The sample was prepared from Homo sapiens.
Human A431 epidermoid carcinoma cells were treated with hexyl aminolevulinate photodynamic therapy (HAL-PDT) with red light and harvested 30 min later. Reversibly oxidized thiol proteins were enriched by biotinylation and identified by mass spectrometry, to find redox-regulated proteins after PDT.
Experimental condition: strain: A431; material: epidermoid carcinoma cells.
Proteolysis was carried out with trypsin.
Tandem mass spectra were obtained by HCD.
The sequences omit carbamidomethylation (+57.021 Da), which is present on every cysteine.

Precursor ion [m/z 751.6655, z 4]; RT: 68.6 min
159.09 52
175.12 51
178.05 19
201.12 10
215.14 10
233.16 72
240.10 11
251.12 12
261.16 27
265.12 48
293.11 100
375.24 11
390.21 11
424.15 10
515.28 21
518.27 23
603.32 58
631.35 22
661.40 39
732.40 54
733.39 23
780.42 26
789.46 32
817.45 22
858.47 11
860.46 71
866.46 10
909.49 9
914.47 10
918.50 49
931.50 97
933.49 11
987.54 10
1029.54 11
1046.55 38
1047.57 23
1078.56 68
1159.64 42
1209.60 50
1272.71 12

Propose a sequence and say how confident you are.
FLEQQNKVLDTKWTLLQEQGTKTVR
Estimated probability: 0.99

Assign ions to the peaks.
a2: 233.16
W immonium: 159.09
y1: 175.12
y8: 918.50
y10: 1159.64
y6: 661.40
y9: 1046.55
y7: 789.46
b2: 261.16
y13++: 780.42
b4: 518.27
y9-NH3++: 515.28
y11: 1272.71
y9-NH3: 1029.54
y3: 375.24
b3: 390.21
b14++: 866.46
internal-TV: 201.12
b15-NH3++: 914.47
internal-TL: 215.14
b8: 987.54

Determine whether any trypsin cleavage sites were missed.
Missed after K7, K12 and K22; count 3.

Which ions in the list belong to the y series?
y1, y3, y6, y7, y8, y9, y10, y11 and y13.